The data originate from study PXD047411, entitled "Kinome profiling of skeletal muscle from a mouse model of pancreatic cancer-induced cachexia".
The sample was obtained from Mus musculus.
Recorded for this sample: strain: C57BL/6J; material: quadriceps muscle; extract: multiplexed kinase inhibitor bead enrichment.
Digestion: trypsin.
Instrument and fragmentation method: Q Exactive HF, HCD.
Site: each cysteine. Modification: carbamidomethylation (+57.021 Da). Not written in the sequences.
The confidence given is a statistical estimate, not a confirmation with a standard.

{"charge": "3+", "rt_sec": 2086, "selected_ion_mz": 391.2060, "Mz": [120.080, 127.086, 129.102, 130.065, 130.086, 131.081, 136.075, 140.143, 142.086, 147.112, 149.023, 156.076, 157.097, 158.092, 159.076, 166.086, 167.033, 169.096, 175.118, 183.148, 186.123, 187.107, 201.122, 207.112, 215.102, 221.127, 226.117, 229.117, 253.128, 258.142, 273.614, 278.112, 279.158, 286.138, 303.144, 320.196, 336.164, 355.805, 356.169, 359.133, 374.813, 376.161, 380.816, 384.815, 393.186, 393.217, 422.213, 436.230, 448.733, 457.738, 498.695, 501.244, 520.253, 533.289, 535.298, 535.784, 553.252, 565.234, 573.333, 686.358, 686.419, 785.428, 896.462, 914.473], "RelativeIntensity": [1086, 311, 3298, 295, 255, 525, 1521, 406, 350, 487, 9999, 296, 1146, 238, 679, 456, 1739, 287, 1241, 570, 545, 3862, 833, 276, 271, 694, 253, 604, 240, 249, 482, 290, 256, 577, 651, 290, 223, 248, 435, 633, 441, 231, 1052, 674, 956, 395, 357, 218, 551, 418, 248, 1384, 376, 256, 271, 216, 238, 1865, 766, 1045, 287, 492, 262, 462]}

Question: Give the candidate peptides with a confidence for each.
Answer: TGVEVGKPTHF (secure, 99%)

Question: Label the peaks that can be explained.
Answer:
501.24: y4+
120.08: imm F
686.36: y6+
159.08: b2+
303.14: y2+
448.73: y8-H2O++
131.08: a2+
785.43: y7+
914.47: y8+
166.09: y1+
457.74: y8++
393.22: y7++
896.46: y8-H2O+
258.14: b3+
535.78: y10++

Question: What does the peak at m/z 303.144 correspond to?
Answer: For m/z 303.144, the assignment is y2+: the last 2 residues (HF), charge 1+.